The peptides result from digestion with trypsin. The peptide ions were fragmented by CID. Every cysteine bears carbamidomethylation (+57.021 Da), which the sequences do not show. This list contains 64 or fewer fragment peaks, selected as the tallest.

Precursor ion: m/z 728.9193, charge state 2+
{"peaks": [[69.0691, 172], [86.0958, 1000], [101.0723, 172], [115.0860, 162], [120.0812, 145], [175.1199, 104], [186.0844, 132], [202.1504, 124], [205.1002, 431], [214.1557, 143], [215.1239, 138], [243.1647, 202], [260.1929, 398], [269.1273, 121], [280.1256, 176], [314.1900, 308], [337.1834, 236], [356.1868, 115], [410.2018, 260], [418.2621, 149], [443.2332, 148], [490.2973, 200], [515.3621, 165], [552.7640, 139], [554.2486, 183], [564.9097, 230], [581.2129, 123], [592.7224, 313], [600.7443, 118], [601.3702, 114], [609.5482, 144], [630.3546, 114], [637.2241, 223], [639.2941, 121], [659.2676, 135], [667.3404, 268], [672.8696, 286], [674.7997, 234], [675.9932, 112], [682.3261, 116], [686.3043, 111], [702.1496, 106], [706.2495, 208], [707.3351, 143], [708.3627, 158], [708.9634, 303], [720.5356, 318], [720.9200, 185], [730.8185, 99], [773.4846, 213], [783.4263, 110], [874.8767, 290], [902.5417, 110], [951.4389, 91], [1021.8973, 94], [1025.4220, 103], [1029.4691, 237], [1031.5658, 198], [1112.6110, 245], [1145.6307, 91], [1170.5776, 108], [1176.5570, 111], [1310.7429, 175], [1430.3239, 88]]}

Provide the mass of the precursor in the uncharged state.
Multiplying (m/z − 1.00728) by 2 gives a neutral mass of 1455.824 Da.

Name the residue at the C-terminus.
Lysine [K].

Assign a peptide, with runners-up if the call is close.
IAQLEEVKQASIK 0.99

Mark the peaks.
260.1929 is y2 +IK; 418.2621 is y4 +AS; 773.4846 is y7 +VKQ; 902.5417 is y8 +E; 1031.5658 is y9 +E; 783.4263 is b7; 1310.7429 is b12; 667.3404 is b6-NH3; 86.0958 is immonium L/I

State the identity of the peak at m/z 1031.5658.
m/z 1031.5658 is labelled y9, which refers to the last 9 residues (EEVKQASIK), charge 1+.